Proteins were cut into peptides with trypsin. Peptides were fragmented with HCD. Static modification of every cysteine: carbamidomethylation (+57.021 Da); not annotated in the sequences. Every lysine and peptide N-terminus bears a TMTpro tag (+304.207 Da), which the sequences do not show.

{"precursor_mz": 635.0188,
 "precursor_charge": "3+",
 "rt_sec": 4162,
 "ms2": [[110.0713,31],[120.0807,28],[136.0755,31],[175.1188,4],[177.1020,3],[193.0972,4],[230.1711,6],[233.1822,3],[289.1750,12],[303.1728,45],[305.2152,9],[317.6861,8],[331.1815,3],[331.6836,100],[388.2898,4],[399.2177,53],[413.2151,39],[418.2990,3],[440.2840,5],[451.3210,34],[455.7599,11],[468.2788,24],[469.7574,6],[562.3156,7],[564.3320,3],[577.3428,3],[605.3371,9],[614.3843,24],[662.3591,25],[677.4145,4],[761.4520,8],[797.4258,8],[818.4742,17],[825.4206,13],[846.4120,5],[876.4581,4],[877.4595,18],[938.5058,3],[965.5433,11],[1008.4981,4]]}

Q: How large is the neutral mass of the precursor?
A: 1902.035 Da; that is (m/z − 1.00728) times 3.

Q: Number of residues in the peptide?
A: Residue count: 10.

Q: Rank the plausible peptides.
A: YHGYIFGFYK
Estimated probability: 99%

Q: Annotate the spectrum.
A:
331.68 → b3++
303.17 → b2++
413.22 → b4++
451.32 → y1
110.07 → Imm-H
136.08 → Imm-Y
120.08 → Imm-F
662.36 → b3
468.28 → b1
614.38 → y2
818.47 → y4
825.42 → b4
965.54 → y5
605.34 → b2
305.22 → whole tag
797.43 → a4
761.45 → y3
469.76 → b5++
440.28 → a1
577.34 → a2
938.51 → b5

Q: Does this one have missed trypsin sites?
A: None were missed.

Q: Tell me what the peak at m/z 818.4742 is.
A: m/z 818.4742 represents y4, namely the last 4 residues (GFYK), charge 1+.